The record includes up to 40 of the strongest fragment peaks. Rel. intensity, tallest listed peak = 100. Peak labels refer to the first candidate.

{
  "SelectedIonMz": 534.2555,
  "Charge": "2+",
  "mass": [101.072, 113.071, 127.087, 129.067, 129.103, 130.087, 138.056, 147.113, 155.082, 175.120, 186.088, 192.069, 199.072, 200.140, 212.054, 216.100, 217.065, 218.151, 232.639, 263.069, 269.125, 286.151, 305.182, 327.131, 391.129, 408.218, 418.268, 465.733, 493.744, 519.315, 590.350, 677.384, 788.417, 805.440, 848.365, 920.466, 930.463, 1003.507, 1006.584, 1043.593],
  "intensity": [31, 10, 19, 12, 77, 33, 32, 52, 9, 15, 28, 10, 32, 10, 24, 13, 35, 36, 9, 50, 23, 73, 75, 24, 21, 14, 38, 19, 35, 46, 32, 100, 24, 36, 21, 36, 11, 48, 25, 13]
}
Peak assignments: 147.113 -> y1 +K, 218.151 -> y2 +A, 305.182 -> y3 +S, 418.268 -> y4 +L, 519.315 -> y5 +T, 590.350 -> y6 +A, 677.384 -> y7 +S, 805.440 -> y8 +Q, 920.466 -> y9 +D, 263.069 -> b2 +M[Oxidation]D, 391.129 -> b3 +Q, 129.103 -> y1-H2O, 130.087 -> y1-NH3, 200.140 -> y2-H2O, 788.417 -> y8-NH3, 199.072 -> b2-CH4SO, 327.131 -> b3-CH4SO, 216.100 -> int. QS, 101.072 -> Imm-Q
Proposed peptides:
1. M[Oxidation]DQSATLSAK - very high
Chemical formula: C42H74N12O18S
Precursor mass error: -0.0 ppm
Matched intensity: 61%
Bonds covered: 9 of 9
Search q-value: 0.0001
Species: Bacillus subtilis
Neutral mass: 1066.496 Da

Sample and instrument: The sample derives from Bacillus subtilis subsp. subtilis str. 168. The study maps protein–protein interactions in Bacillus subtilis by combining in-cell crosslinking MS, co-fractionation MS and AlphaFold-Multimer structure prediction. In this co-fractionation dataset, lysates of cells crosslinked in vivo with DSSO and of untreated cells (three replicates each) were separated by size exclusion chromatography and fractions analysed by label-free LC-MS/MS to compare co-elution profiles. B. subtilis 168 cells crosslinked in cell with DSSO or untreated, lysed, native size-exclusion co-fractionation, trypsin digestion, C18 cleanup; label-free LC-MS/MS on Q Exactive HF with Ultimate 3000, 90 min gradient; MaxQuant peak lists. The sample: strain: 168. Proteins were subjected to digestion with trypsin.